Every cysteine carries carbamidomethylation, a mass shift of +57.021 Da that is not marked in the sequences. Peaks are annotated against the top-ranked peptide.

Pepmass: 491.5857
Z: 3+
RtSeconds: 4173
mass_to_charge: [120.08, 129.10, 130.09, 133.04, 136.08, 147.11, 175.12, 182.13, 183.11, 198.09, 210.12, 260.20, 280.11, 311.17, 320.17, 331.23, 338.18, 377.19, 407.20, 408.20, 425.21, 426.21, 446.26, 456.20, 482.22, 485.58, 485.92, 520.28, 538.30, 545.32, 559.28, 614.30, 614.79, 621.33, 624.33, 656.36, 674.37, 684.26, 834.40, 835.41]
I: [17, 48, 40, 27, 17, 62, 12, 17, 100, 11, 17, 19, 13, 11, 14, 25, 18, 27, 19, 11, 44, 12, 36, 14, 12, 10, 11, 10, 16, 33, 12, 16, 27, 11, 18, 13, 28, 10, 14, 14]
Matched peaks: 147.11 -> y(1) +K, 260.20 -> y(2) +L, 331.23 -> y(3) +A, 446.26 -> y(4) +D, 545.32 -> y(5) +V, 674.37 -> y(6) +E, 834.40 -> y(7) +C, 559.28 -> y(10)²⁺ +S[Dehydrated]LT, 425.21 -> b(4), 538.30 -> b(5) +L, 129.10 -> y(1)-H2O, 130.09 -> y(1)-NH3, 656.36 -> y(6)-H2O, 614.30 -> y(11)-H2O²⁺, 614.79 -> y(11)-NH3²⁺, 210.12 -> b(2)-H2O, 338.18 -> b(3)-H2O, 407.20 -> b(4)-H2O, 621.33 -> b(6)-H2O, 485.58 -> parent-H2O³⁺, 183.11 -> internal S[Dehydrated]L, 198.09 -> internal QS[Dehydrated], 311.17 -> internal QS[Dehydrated]L, 133.04 -> imm(C(cam)), 485.92 -> parent-H2O³⁺+i, 835.41 -> y(7)+i
Top hit: QVQS[Dehydrated]LTCEVDALK (medium, 75%); QVQSLT[Dehydrated]CEVDALK (very low, 10%)
Positional isomers that this scan does not fully resolve.
Precursor neutral mass: 1471.735 Da

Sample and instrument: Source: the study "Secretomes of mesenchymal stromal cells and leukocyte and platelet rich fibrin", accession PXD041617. The sample was prepared from Homo sapiens. Sample details: material: L-PRF conditioned medium; extract: conditioned medium, 3 kDa ultrafiltration. Protease for the digest: trypsin. Fragmentation: HCD; instrument: LTQ Orbitrap Elite.